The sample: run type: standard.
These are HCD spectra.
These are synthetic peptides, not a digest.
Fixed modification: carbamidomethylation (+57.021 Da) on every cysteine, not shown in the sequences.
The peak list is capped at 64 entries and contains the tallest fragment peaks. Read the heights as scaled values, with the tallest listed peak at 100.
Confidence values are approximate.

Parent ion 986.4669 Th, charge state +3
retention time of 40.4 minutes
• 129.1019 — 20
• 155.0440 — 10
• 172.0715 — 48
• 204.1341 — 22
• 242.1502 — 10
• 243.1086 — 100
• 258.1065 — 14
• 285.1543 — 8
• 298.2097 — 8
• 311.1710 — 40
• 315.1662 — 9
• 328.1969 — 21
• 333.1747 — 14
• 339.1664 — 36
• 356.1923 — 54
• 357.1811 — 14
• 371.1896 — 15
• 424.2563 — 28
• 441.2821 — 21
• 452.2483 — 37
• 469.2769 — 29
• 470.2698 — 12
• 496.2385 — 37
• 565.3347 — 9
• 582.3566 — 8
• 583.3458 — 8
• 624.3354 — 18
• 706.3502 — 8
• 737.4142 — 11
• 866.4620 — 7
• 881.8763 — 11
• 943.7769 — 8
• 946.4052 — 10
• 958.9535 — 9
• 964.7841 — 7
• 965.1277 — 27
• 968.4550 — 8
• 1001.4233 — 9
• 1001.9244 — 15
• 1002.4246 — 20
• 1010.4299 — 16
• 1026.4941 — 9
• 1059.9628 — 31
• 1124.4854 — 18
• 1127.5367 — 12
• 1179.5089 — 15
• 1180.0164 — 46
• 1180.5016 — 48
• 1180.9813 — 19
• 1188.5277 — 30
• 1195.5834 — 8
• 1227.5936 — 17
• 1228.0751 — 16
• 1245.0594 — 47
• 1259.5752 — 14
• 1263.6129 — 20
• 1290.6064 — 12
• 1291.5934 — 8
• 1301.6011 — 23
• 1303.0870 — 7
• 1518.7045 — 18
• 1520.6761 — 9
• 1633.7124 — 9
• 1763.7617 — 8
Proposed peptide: GNALLIQEVQEEDGGNYTCELKYEGK
Conf.: 99%
Next best: none
Molecular formula: C126H197N33O47S
Calculated mass: 2956.3760 Da
Share of listed intensity explained: 72%
Cleavages seen: 21 of 25
Precursor neutral mass: 2956.379 Da
Order taken from the database: G1-N2, G14-N16, G25-K26
Fragment annotation:
204.13  y2+
333.17  y3+
496.24  y4+
624.34  y5+
737.41  y6+
866.46  y7+
1026.49  y8+
1127.54  y9+
1290.61  y10+
1518.70  y13+
1633.71  y14+
881.88  y15++
946.41  y16++
1010.43  y17++
1059.96  y18++
1124.49  y19++
1188.53  y20++
1245.06  y21++
1301.60  y22++
172.07  b2+
243.11  b3+
356.19  b4+
469.28  b5+
582.36  b6+
129.10  y1-H2O+
315.17  y3-H2O+
1001.42  y17-H2O++
1001.92  y17-NH3++
1179.51  y20-H2O++
1180.02  y20-NH3++
155.04  b2-NH3+
339.17  b4-NH3+
452.25  b5-NH3+
565.33  b6-NH3+
328.20  a4+
441.28  a5+
242.15  IQ internal
258.11  QE internal
298.21  ALL internal
371.19  IQE internal
1002.42  y17-NH3++ isotope